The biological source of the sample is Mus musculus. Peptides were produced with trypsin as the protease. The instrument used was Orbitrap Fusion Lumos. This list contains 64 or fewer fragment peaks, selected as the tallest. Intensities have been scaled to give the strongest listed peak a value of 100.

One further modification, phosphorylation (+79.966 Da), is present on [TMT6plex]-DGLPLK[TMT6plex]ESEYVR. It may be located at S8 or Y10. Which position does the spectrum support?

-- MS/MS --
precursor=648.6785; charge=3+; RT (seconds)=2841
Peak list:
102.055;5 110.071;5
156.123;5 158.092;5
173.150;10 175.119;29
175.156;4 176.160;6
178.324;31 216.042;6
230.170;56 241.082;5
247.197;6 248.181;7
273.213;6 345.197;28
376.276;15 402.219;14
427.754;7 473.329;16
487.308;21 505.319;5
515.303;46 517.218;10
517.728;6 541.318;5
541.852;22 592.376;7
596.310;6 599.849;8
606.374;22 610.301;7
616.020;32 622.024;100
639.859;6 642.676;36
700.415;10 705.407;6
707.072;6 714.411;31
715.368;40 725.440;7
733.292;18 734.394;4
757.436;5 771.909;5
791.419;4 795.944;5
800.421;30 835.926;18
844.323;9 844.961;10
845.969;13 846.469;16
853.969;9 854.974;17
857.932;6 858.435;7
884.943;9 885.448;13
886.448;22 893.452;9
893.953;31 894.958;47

The location is Y10: [TMT6plex]-DGLPLK[TMT6plex]ESEY[Phospho]VR. For y3 at 517.218 and b9++ at 714.411, Y10 gives a match and placement on S8 gives none.

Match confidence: almost certain
Fragment assignments: Imm-E 102.055, y1-NH3 158.092, y1 175.119, Imm-Y(ph) 216.042, intact tag 230.170, b1 345.197, b2 402.219, a3 487.308, b3 515.303, y3 517.218, b6++ 541.852, b7++ 606.374, y7++ 610.301, p-H3PO4+++ 616.020, p-H2O+++ 642.676, b9-H2O++ 705.407, b9++ 714.411, y9++ 715.368, b5 725.440, y5 733.292, y10++ 771.909, y11-H2O++ 791.419, y11++ 800.421, b10++ 835.926, y6-H2O 844.323